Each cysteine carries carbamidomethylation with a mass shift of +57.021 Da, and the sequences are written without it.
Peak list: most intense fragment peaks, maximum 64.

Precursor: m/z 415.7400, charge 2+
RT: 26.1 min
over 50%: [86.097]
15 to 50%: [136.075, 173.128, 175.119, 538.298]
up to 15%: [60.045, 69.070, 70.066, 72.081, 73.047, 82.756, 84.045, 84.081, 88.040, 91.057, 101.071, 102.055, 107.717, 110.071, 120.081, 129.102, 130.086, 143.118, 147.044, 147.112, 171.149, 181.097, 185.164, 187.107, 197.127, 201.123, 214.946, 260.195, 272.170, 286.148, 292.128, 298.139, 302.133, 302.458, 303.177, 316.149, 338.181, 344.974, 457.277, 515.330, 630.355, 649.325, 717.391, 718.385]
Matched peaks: 175.119 (y1), 303.177 (y2), 515.330 (y4), 630.355 (y5), 717.391 (y6), 201.123 (b2), 316.149 (b3), 286.148 (y2-NH3), 298.139 (b3-H2O), 173.128 (a2), 302.133 (int SDV), 60.045 (imm. S), 72.081 (imm. V), 84.045 (imm. Q-NH3), 86.097 (imm. L/I), 88.040 (imm. D), 101.071 (imm. Q)
First choice: ISDVIQR
Assignment confidence: 0.95
Modified residues: none | Bonds covered: 5 of 6 | Source protein: Aldehyde dehydrogenase domain-containing protein (A0A7M7Q608) | Position in protein: 424-430 | Precursor neutral mass: 829.465 Da | Stretches of unproven order: V4-I5

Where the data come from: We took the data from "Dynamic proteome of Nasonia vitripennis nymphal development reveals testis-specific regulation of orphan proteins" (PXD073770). The sample is from Nasonia vitripennis. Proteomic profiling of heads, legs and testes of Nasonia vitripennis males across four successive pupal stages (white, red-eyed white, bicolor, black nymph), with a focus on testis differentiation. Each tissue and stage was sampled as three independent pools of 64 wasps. The peptides come from proteins digested with trypsin. The measurements were made on Q Exactive HF.